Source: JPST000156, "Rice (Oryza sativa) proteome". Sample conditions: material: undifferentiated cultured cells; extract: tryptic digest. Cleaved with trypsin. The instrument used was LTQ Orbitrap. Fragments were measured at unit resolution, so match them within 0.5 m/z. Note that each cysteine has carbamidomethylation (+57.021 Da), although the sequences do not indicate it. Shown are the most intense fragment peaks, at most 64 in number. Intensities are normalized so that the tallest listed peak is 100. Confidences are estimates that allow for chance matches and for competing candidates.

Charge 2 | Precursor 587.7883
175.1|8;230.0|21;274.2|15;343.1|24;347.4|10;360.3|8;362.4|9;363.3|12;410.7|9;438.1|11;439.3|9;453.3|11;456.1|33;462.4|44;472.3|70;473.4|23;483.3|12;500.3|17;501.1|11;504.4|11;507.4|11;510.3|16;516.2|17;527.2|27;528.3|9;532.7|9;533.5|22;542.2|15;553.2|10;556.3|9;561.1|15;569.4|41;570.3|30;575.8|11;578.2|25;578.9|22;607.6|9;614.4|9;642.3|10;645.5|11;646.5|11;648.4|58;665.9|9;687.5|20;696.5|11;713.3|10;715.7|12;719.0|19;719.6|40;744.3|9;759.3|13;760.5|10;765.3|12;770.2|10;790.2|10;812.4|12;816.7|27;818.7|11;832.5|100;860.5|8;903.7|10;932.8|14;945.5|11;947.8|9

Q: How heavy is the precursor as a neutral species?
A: Using (m/z − 1.00728) × 2, the mass is 1173.562 Da.

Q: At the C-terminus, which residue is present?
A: Arginine (R)

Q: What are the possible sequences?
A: DNILADADTAR
Conf.: 0.99

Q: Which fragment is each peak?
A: 175.1 y1 | 230.0 b2 | 343.1 b3 | 360.3 y7^2 | 438.1 b4-H2O | 456.1 b4 | 462.4 y4 | 527.2 b5 | 528.3 b5 M+1 | 578.9 parent-H2O^2 | 642.3 b6 | 648.4 y6 | 713.3 b7 | 719.6 y7 | 832.5 y8 | 945.5 y9

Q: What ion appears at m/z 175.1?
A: Identity of m/z 175.1: y1 - the last residue (R), charge 1+.

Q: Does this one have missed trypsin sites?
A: No site was missed.